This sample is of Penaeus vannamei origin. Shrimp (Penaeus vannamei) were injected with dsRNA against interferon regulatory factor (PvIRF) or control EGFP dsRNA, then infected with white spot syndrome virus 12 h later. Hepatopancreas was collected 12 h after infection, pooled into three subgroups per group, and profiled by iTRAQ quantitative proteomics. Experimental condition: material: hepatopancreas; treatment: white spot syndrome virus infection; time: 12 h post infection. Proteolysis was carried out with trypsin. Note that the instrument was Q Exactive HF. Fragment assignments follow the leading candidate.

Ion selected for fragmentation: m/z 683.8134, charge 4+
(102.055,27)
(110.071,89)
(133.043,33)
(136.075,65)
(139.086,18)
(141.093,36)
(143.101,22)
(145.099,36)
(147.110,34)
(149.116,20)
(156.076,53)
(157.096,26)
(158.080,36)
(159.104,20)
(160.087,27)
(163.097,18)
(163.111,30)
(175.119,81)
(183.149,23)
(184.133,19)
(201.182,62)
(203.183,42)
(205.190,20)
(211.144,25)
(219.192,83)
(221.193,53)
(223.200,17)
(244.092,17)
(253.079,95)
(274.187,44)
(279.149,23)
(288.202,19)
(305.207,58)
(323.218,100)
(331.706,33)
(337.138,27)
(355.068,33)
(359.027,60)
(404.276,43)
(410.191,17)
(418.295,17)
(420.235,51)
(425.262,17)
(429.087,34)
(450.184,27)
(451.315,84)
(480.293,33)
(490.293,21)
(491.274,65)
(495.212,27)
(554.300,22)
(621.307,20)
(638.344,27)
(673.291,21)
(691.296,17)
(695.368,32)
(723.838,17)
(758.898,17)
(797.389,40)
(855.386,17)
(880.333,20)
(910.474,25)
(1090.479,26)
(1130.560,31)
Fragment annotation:
102.055: immonium E
110.071: immonium H
133.043: immonium C(cam)
136.075: immonium Y
175.119: y1
288.202: y2
420.235: b1
425.262: y3
491.274: b2
554.300: y4
621.307: b3-NH3
638.344: b3
695.368: b4
797.389: y6
855.386: b5
910.474: y7
1130.560: y9
Sequence: [iTRAQ8plex]-N[Deamidated]AFGC[Carbamidomethyl]FDENNQGYINEEHLR
ID confidence: secure
Chemical formula: C110[13C]7H170N33[15N]O40S; Calculated mass: 2731.2239 Da; Share of listed intensity explained: 29%; Taxon: Penaeus vannamei; Neutral mass: 2731.224 Da